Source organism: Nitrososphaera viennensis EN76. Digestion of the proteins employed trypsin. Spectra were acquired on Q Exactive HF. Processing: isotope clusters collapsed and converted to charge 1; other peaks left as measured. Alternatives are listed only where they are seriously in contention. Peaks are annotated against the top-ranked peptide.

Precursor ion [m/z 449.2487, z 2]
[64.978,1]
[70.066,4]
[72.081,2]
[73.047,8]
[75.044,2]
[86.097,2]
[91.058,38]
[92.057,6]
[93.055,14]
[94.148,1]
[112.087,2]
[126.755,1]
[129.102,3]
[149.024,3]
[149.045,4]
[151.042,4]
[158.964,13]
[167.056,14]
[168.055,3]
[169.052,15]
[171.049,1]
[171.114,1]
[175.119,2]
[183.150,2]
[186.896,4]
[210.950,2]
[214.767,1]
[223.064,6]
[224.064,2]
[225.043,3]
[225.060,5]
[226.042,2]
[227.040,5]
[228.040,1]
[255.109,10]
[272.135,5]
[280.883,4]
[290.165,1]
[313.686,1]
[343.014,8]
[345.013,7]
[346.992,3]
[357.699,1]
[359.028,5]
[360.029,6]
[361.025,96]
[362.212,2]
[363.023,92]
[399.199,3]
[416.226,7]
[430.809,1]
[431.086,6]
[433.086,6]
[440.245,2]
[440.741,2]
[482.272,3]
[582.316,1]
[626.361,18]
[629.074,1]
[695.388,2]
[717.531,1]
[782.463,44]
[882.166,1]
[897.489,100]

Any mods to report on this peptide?
No.

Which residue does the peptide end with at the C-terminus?
Arginine (R).

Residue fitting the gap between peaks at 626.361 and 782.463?
Difference 156.102, in line with arginine (R) (residue mass 156.101).

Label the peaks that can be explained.
y1 +R 175.119, y4 +PSG 416.226, y6 +PI 626.361, y6++ 313.686, y7 +R 782.463, b2 +DR 272.135, b4 +PI 482.272, b5++ +P 290.165, y4-NH3 399.199, b2-NH3 255.109, precursor-H2O++ 440.245, precursor 897.489, P immonium 70.066, L/I immonium 86.097, R-NH3 immonium 112.087

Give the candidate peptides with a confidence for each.
DRPIPSGR
Confidence: 0.98